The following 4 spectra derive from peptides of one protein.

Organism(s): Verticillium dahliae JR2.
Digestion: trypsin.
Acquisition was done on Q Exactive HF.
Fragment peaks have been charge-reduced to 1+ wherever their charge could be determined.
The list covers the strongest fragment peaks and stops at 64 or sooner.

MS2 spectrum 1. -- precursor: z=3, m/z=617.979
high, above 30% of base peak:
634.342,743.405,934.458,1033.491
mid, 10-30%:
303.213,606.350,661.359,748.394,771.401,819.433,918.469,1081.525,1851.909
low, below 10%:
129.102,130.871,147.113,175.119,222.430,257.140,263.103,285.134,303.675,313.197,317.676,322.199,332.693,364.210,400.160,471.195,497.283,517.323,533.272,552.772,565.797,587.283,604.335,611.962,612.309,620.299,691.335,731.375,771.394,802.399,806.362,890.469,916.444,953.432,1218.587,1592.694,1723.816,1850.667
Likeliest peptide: GVRPSHHFDASGSVDRK
P(correct): 0.99
Fragment matches:
147.113,y1
303.213,y2
604.335,y5
661.359,y6
748.394,y7
819.433,y8
934.458,y9
1081.525,y10
1218.587,y11
313.197,b3
497.283,b5
634.342,b6
317.676,b6^2+
771.401,b7
918.469,b8
1033.491,b9
552.772,b10^2+
731.375,y7-NH3
802.399,y8-NH3
916.444,y9-H2O
587.283,b11-H2O^2+
129.102,a2
606.350,a6
743.405,a7
890.469,a8
612.309,p-NH3^3+
1851.909,p
257.140,int. HF-CO
263.103,int. FD
285.134,int. HF
400.160,int. HFD
471.195,int. HFDA

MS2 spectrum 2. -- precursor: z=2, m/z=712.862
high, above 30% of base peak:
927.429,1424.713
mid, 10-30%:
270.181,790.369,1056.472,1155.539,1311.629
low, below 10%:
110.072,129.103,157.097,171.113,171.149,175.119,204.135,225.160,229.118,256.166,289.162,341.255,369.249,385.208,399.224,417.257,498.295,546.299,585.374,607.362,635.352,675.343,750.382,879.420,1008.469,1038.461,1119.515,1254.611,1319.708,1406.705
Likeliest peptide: IGVVEHDEEKGGR
P(correct): 0.99
Fragment matches:
175.119,y1
289.162,y3
417.257,y4
546.299,y5
675.343,y6
790.369,y7
927.429,y8
1056.472,y9
1155.539,y10
1254.611,y11
1311.629,y12
171.113,b2
270.181,b3
369.249,b4
498.295,b5
635.352,b6
750.382,b7
879.420,b8
1008.469,b9
1038.461,y9-H2O
341.255,a4
1424.713,p
129.103,int. GV-CO
157.097,int. GV
229.118,int. VE
256.166,int. GVV
385.208,int. GVVE
110.072,Imm-H

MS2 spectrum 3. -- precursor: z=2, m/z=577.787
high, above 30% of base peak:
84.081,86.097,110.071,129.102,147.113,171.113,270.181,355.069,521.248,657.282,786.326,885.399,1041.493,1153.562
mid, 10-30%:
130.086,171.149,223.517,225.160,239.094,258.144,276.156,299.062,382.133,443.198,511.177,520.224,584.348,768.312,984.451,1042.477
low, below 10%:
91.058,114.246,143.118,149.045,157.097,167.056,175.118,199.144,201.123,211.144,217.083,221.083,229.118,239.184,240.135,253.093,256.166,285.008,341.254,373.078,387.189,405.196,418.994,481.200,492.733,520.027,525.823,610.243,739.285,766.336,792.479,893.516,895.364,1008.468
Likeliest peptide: IGVVEHDEEK
P(correct): 0.99
Fragment matches:
147.113,y1
276.156,y2
405.196,y3
520.224,y4
657.282,y5
786.326,y6
885.399,y7
443.198,y7^2+
984.451,y8
492.733,y8^2+
1041.493,y9
521.248,y9^2+
171.113,b2
270.181,b3
1008.468,b9
129.102,y1-H2O
130.086,y1-NH3
258.144,y2-H2O
387.189,y3-H2O
768.312,y6-H2O
143.118,a2
157.097,int. GV
171.149,int. VV-CO
199.144,int. VV
201.123,int. VE-CO
229.118,int. VE
253.093,int. HD
256.166,int. GVV
382.133,int. EHD
481.200,int. VEHD
511.177,int. EHDE
84.081,Imm-K-NH3
86.097,Imm-L/I
110.071,Imm-H

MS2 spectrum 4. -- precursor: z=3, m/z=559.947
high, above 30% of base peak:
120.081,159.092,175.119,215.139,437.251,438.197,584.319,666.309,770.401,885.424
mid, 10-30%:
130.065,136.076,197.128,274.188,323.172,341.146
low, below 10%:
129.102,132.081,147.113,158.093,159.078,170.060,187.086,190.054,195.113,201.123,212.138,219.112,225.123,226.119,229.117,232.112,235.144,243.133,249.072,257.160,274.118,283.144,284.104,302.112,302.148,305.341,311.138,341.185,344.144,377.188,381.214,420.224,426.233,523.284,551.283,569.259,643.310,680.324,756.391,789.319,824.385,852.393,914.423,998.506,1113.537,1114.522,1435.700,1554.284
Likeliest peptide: ELPPQDIDWFYVR
P(correct): 0.99
Fragment matches:
175.119,y1
274.188,y2
437.251,y3
584.319,y4
770.401,y5
885.424,y6
998.506,y7
1113.537,y8
1435.700,y11
243.133,b2
680.324,b6
158.093,y1-NH3
257.160,y2-NH3
420.224,y3-NH3
377.188,y5-NH3^2+
225.123,b2-H2O
215.139,a2
195.113,int. PP
201.123,int. DI-CO
226.119,int. PQ
229.117,int. DI
274.118,int. DW-CO
283.144,int. FY-CO
302.112,int. DW
311.138,int. FY
323.172,int. PPQ
341.146,int. PQD
344.144,int. DID
438.197,int. PPQD
551.283,int. PPQDI
569.259,int. PQDID
666.309,int. PPQDID
120.081,Imm-F
136.076,Imm-Y
159.092,Imm-W

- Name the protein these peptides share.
  40S ribosomal protein S19 (BJF96_g7062, A0A2J8BY13).

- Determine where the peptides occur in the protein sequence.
  ELPPQDIDWFYVR (45-57), GVRPSHHFDASGSVDRK (87-103), IGVVEHDEEK (111-120), IGVVEHDEEKGGR (111-123).

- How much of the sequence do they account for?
  28% of the sequence (43 out of 152 residues).